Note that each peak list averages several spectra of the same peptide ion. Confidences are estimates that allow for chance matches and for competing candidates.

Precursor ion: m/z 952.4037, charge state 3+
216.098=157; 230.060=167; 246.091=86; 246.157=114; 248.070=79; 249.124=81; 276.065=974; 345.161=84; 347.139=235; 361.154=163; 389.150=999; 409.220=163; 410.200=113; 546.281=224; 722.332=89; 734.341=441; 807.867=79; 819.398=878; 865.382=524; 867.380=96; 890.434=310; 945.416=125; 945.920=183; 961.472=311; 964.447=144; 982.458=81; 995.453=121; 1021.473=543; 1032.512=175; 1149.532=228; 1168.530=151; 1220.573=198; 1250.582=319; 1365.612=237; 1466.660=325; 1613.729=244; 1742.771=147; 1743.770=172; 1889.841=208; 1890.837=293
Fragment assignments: 246.157 y(2) +AR | 409.220 y(3) +Y | 546.281 y(4) +H | 734.341 y(6) +GM | 865.382 y(7) +M | 964.447 y(8) +V | 1021.473 y(9) +G | 1149.532 y(10) +Q | 1250.582 y(11) +T | 1365.612 y(12) +D | 1466.660 y(13) +T | 1613.729 y(14) +F | 1742.771 y(15) +E | 1889.841 y(16) +F | 945.416 y(16)^2 | 276.065 b(2) +C[+57.0215]D | 389.150 b(3) +L | 248.070 a(2) | 361.154 a(3) | 249.124 internal-FT | 345.161 internal-GVMG | 945.920 y(16)^2 isotope | 1743.770 y(15) isotope | 1890.837 y(16) isotope
Proposed sequence: C[+57.0215]DLMTN[+0.9840]MVFEFTDTQGVMGMHYAR - 99%
Molecular formula: C121H183N31O39S5
Bond coverage: 16 of 23
Taxon: Escherichia coli

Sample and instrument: Species: Escherichia coli. The data were collected using HCD fragmentation.